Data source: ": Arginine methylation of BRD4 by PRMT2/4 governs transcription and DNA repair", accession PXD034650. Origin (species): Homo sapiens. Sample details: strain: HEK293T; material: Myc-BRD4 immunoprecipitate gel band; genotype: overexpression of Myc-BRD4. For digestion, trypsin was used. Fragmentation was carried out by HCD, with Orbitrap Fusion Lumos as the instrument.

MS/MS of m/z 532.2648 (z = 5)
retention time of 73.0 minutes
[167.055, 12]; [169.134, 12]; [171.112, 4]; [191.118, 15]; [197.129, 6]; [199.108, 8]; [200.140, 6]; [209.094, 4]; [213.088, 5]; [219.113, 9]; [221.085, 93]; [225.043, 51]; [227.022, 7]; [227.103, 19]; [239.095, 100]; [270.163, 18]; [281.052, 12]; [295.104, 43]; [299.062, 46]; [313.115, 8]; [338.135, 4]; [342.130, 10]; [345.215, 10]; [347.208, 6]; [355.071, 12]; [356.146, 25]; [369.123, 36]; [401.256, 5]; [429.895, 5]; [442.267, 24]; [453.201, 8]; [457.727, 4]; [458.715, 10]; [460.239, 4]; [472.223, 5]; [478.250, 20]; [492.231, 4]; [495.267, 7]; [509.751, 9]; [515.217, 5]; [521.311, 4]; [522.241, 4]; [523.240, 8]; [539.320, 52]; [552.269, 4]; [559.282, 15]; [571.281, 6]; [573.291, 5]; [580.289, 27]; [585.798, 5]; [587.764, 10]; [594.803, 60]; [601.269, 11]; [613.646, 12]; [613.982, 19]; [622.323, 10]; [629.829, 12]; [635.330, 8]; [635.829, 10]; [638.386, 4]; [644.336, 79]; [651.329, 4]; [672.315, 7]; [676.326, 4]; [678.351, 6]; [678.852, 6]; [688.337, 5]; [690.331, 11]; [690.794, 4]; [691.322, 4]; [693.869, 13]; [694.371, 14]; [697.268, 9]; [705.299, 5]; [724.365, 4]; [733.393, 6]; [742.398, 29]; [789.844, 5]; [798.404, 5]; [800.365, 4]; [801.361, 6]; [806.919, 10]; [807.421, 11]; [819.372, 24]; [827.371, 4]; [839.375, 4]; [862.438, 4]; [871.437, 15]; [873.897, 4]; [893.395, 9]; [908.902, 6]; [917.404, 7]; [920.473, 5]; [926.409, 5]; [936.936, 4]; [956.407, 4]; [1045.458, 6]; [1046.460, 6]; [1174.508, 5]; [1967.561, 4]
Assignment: unknown
Precursor neutral mass: 2656.288 Da